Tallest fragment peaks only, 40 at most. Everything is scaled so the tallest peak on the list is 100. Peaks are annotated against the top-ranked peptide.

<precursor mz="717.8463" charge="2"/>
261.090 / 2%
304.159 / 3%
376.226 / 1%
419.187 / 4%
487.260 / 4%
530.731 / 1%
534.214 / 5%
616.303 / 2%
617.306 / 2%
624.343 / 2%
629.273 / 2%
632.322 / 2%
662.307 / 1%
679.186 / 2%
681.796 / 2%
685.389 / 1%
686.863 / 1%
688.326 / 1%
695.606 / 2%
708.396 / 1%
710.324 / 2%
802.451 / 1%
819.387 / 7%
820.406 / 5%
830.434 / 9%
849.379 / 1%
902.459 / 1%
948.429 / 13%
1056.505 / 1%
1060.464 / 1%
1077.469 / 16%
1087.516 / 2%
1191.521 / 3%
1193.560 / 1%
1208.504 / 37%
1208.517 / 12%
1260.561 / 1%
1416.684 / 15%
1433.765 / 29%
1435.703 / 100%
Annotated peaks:
304.16 y2
419.19 y3
534.21 y4
819.39 y6
948.43 y7
1077.47 y8
1208.50 y9
487.26 b4
616.30 b5
830.43 b6
1260.56 b10
530.73 y8-NH3^2
Likeliest peptide: LIMEEK[hydroxyisobutyryl]ADDER
Confidence: 90%
Not ruled out: nothing close
PTMs: hydroxyisobutyrylation on K6; Chemical formula: C59H99N15O24S; Error: +5.0 ppm; Protein match: Eukaryotic translation initiation factor 4 gamma 3 (Eif4g3, Q80XI3); Order not shown by the fragments: none

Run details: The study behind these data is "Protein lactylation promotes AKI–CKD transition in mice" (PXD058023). Organism: Mus musculus. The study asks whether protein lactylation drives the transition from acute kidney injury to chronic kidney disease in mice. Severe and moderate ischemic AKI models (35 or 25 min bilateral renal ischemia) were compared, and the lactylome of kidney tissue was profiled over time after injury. Experimental condition: material: kidney. The protease used was trypsin. Spectrometer: timsTOF Pro. Processing: isotope clusters collapsed and converted to charge 1; other peaks left as measured.